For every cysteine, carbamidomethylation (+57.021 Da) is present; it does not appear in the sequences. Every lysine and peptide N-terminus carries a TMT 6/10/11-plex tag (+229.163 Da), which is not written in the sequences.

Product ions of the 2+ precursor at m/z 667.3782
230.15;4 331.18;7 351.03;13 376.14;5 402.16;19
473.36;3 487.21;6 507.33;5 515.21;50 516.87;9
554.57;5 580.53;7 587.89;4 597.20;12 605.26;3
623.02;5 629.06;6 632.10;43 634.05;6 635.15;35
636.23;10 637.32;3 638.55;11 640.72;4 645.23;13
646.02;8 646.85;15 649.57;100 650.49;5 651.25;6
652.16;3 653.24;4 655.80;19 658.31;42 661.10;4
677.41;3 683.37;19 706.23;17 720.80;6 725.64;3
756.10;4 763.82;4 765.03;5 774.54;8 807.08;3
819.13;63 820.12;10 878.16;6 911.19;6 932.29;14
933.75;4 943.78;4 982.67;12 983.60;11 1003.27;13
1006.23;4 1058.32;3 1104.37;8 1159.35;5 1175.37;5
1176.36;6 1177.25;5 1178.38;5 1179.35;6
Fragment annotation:
331.18 b1
402.16 b2
487.21 a3
515.21 b3
651.25 y5
652.16 y5 13C
658.31 precursor-H2O++
683.37 b5
819.13 y7
820.12 y7 13C
911.19 b7
932.29 y8
1003.27 y9
1058.32 b8
1159.35 b9
Top candidate: TALPAPMFTR
Confidence: secure, 99%
Molecular formula: C58[13C]4H101N14[15N]O15S
Calculated mass: 1332.7427 Da
Precursor error: -0.6 ppm
Share of listed intensity explained: 35%
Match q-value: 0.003
Protein match: Oxysterol-binding protein-related protein 2 (Osbpl2, Q8BX94)
Protein positions: 62-71
Species: Mus musculus
Observed mass: 1332.742 Da

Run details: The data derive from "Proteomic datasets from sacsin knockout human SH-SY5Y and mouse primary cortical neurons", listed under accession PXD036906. Species sampled: Mus musculus. The enzyme used for digestion was trypsin. MS2 fragmentation method: CID. Fragment masses are of low resolution, good to about 0.5 m/z.